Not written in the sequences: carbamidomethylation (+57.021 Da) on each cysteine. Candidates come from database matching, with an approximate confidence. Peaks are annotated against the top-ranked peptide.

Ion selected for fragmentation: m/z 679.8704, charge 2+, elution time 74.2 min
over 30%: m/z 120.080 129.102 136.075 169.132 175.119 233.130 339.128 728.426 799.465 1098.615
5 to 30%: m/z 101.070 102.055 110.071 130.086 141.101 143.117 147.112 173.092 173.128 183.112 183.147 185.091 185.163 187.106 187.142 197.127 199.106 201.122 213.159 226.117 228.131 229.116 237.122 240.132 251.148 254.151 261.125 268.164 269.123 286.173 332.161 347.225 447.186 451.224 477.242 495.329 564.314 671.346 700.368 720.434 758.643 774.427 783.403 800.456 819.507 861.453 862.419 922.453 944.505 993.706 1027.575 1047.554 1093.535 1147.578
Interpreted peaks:
147.112 → y1
347.225 → y3
728.426 → y7
799.465 → y8
1027.575 → y10
1098.615 → y11
261.125 → b2
332.161 → b3
447.186 → b4
129.102 → y1-H2O
130.086 → y1-NH3
197.127 → b2-CH4SO
268.164 → b3-CH4SO
233.130 → a2
671.346 → p-NH3++
226.117 → int APG
269.123 → int PGN
Plausible peptides:
#1 M(ox)IADIAPGNISIK: 99%
Mods: oxidation on M1
Elemental formula: C59H103N15O19S
Matched intensity: 41%
Backbone bonds with an ion: 7 of 12
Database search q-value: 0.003
Observed mass: 1357.726 Da
Order taken from the database: M1-I2, P7-I10, S11-I12

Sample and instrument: Experimental condition: organism: bacterioplankton community (unclassified bacteria); material: seawater, 0.2-3 µm filter fraction (free-living bacteria); setting: coastal North Sea, 1 m depth, spring phytoplankton bloom; time: sampling day 7; time of day: 9 pm (late); fraction: gel slice 19. The digesting enzyme was trypsin. Run on Q Exactive, fragmented with HCD.